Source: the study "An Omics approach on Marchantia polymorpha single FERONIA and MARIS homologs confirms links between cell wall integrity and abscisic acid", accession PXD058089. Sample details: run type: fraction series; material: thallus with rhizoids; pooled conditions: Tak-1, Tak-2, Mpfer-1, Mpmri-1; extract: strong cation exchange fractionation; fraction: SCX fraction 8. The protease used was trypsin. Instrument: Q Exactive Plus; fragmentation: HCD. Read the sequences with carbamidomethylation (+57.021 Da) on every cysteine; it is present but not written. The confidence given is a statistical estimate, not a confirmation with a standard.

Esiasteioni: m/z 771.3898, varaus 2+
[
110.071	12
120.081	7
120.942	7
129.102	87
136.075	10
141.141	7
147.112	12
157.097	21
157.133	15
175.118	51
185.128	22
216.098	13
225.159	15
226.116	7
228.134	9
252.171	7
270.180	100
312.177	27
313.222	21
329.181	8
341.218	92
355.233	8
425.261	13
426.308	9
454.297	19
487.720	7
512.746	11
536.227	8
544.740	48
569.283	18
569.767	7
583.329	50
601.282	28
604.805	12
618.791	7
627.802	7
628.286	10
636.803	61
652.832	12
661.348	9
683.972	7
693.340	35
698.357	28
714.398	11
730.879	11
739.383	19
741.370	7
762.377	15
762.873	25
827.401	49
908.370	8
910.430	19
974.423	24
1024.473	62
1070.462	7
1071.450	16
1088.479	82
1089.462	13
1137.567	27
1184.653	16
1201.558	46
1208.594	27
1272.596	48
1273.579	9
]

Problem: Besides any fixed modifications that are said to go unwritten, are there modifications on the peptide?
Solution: Yes, the peptide bears oxidation on M7.

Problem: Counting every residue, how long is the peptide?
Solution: A total of 14 residues.

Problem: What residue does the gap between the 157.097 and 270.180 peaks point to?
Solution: The separation is 113.083, consistent with leucine or isoleucine (L/I) at residue mass 113.084.

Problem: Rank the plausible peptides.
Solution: GVIALNM(+15.99)EDGTLHR 99%

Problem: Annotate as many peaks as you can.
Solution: immonium H (110.071) | a2 (129.102) | b2 (157.097) | internal IA-CO (157.133) | y1 (175.118) | internal IA (185.128) | internal LN (228.134) | b3-H2O (252.171) | b3 (270.180) | y2 (312.177) | a4 (313.222) | b4 (341.218) | y3 (425.261) | a5 (426.308) | b5 (454.297) | y8++ (487.720) | y9-CH4SO++ (512.746) | y9-NH3++ (536.227) | y9++ (544.740) | y10-CH4SO++ (569.283) | y5 (583.329) | y10++ (601.282) | y11-CH4SO++ (604.805) | y11-H2O++ (627.802) | y11-NH3++ (628.286) | y11++ (636.803) | y12-CH4SO++ (661.348) | y12++ (693.340) | y6 (698.357) | precursor-H2O++ (762.377) | precursor-NH3++ (762.873) | y7 (827.401) | y8-CH4SO (910.430) | y9-CH4SO (1024.473) | y9-H2O (1070.462) | y9-NH3 (1071.450) | y9 (1088.479) | y10-CH4SO (1137.567) | y10 (1201.558) | y11-CH4SO (1208.594) | y11 (1272.596)

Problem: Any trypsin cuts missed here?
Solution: No site was missed.